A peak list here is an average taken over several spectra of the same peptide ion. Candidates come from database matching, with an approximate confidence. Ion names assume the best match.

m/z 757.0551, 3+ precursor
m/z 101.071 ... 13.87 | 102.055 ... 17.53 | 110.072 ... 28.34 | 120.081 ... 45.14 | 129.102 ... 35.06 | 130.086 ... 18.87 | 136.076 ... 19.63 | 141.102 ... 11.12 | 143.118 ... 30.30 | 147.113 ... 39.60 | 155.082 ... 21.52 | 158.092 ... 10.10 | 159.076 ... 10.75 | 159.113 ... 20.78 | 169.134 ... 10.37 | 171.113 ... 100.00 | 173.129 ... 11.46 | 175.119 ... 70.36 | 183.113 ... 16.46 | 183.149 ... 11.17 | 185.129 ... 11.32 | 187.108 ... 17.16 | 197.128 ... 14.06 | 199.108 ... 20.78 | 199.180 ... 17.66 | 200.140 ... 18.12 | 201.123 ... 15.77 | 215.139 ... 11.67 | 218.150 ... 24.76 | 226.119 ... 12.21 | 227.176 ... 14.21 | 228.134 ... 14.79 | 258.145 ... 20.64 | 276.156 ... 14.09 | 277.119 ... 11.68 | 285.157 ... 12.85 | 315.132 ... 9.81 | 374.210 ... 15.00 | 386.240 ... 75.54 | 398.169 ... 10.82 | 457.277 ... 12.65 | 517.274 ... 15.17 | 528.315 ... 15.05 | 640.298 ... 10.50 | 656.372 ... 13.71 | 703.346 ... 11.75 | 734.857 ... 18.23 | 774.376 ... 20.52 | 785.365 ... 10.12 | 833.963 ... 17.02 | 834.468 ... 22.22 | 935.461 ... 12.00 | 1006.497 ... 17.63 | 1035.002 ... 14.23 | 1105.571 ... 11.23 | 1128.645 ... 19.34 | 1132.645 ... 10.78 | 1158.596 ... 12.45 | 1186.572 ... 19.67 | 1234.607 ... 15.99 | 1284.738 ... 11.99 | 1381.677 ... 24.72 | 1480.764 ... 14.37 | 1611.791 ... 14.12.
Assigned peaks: 102.055 = immonium E, 120.081 = immonium F, 129.102 = y1-H2O, 130.086 = y1-NH3, 147.113 = y1, 159.113 = a2, 187.108 = b2, 200.140 = y2-H2O, 201.123 = y2-NH3, 218.150 = y2, 228.134 = internal VAG, 258.145 = internal GSL, 386.240 = y4, 457.277 = y5, 528.315 = y6, 656.372 = y8, 935.461 = y11, 1006.497 = y12, 1105.571 = y13, 1234.607 = y14, 1381.677 = y15, 1611.791 = y17
What it could be: {"VSTGSLIMVFEVAGEAGAAAPAAK with a sodium ion in place of a proton (+21.982 Da) (unlocalised)": "almost certain, 99%"}
Source protein: Dihydrolipoyllysine-residue acetyltransferase component of pyruvate dehydrogenase complex (aceF, P06959)

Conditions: Sample source (organism): Escherichia coli. Fragmentation: HCD.